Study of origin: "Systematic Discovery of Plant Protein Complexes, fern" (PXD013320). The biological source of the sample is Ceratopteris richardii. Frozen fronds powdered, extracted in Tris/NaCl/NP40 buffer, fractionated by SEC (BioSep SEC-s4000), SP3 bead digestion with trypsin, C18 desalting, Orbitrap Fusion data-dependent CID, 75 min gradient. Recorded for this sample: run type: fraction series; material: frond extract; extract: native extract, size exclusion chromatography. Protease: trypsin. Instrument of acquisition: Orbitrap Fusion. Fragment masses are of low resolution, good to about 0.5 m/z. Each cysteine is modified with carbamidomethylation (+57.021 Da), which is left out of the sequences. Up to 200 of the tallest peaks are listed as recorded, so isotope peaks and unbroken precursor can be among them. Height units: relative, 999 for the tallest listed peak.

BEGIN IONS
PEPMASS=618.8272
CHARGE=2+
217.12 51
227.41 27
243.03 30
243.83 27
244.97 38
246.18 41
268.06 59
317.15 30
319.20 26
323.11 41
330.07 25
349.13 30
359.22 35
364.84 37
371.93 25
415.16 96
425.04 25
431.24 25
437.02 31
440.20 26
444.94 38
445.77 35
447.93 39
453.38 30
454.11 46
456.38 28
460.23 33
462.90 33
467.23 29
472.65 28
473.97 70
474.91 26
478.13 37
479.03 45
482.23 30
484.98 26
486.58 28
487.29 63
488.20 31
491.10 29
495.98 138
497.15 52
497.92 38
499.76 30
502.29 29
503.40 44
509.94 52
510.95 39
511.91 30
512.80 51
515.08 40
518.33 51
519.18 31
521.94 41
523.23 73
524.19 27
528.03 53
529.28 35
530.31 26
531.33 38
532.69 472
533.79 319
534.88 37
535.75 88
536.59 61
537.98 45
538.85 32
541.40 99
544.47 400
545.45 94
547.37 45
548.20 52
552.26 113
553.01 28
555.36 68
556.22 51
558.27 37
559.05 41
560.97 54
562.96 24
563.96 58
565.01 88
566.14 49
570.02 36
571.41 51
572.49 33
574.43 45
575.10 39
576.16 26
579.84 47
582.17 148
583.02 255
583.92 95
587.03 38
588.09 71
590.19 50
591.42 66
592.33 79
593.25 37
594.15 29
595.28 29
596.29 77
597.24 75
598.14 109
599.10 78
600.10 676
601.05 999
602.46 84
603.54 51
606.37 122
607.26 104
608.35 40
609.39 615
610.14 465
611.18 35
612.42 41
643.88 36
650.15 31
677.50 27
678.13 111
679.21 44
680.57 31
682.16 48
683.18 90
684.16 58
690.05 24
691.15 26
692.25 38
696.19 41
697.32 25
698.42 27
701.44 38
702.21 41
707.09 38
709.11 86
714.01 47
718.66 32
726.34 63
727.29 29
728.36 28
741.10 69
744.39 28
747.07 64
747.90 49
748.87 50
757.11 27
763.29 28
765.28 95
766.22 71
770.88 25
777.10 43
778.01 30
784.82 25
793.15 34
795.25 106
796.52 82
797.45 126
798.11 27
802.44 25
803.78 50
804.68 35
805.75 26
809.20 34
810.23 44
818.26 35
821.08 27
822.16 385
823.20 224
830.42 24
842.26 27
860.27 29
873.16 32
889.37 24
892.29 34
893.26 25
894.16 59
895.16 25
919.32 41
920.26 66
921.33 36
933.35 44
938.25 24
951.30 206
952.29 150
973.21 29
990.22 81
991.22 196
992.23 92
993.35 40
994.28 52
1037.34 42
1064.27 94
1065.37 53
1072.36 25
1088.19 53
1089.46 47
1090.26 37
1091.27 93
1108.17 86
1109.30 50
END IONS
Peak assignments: 415.16 b4+; 532.69 y10++; 559.05 b6+; 583.02 y11++; 598.14 b7-H2O+; 609.39 precursor-H2O++; 678.13 y6+; 679.21 y6+ iso1; 765.28 y7+; 822.16 y8+; 823.20 y8+ iso1; 951.30 y9+; 952.29 y9+ iso1; 973.21 b10-H2O+; 991.22 b10+; 992.23 b10+ iso1; 1064.27 y10+; 1065.37 y10+ iso1; 1072.36 b11-H2O+
Peptide call: ATIEGSGFDIVK, near certain
Modified residues: none; Calculated monoisotopic mass: 1235.6398 Da; Share of listed intensity explained: 23%; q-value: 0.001; Organism: Ceratopteris richardii; Measured neutral mass: 1235.640 Da